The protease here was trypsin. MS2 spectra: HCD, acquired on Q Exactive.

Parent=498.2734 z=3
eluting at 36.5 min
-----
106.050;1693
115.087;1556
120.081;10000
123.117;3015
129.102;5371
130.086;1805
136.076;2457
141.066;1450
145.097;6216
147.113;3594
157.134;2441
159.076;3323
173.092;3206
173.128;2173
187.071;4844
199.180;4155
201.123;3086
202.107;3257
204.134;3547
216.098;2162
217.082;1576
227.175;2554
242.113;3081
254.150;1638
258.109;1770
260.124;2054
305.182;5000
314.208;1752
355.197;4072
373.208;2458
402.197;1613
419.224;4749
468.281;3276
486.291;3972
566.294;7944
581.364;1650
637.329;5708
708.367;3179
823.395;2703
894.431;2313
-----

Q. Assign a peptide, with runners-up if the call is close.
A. TASLLLADAAFNTGK
Match probability: 0.99

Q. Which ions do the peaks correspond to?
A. 147.11 y1+ +K; 204.13 y2+ +G; 305.18 y3+ +T; 419.22 y4+ +N; 566.29 y5+ +F; 637.33 y6+ +A; 708.37 y7+ +A; 823.40 y8+ +D; 894.43 y9+ +A; 173.09 b2+ +TA; 260.12 b3+ +S; 373.21 b4+ +L; 486.29 b5+ +L; 129.10 y1-H2O+; 130.09 y1-NH3+; 402.20 y4-NH3+; 242.11 b3-H2O+; 355.20 b4-H2O+; 468.28 b5-H2O+; 581.36 b6-H2O+; 145.10 a2+; 141.07 internal AS-H2O; 159.08 internal AS; 173.13 internal SL-CO; 187.07 internal AD; 199.18 internal LL-CO; 201.12 internal SL; 216.10 internal NT; 227.18 internal LL; 258.11 internal ADA; 314.21 internal SLL; 120.08 immonium F

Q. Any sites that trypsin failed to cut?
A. Zero.

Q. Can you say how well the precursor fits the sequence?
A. Error +3.4 ppm vs. calculated m/z 498.2717.

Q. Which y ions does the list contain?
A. y1, y2, y3, y4, y5, y6, y7, y8 and y9.